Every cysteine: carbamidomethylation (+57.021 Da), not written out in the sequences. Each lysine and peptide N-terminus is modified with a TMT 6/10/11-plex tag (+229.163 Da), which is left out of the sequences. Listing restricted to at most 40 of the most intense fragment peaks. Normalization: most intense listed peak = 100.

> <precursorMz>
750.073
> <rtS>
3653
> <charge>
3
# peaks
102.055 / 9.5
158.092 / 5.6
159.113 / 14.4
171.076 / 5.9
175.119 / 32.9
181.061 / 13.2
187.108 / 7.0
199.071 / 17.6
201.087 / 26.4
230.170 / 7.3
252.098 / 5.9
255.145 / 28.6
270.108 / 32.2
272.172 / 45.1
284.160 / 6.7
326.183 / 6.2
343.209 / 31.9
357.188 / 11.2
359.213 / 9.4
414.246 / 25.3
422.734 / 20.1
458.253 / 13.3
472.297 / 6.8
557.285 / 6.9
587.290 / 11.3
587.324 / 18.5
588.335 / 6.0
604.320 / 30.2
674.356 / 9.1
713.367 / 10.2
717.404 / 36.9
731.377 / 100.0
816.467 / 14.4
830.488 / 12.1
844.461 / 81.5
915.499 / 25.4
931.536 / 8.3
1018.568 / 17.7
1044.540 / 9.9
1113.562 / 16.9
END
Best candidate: ELDSGLAESVSTLIW[Trp->Kynurenin]AAPR
Reliability: 90%
Mods: oxidation to kynurenine on W15; Elemental formula: C96[13C]4H163N24[15N]O33; Bond coverage: 17 of 18; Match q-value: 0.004; From protein: IST1 homolog (Ist1, Q9CX00); Residues: 91-109
Labelled peaks: 102.055 immonium E; 158.092 y1-17; 159.113 internal SV-28; 175.119 y1; 187.108 internal SV; 201.087 internal AE; 230.170 whole tag; 255.145 y2-17; 272.172 y2; 326.183 y3-17; 343.209 y3; 359.213 b1; 414.246 y4; 472.297 b2; 587.290 y5-17; 587.324 b3; 604.320 y5; 674.356 b4; 713.367 b5-18; 717.404 y6; 731.377 b5; 816.467 a6; 830.488 y7; 844.461 b6; 915.499 b7; 931.536 y8; 1018.568 y9; 1044.540 b8; 1113.562 b9-18

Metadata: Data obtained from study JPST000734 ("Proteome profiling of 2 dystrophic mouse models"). Derived from Mus musculus. Proteins were cut into peptides with trypsin. How were the spectra acquired? On Q Exactive, using HCD.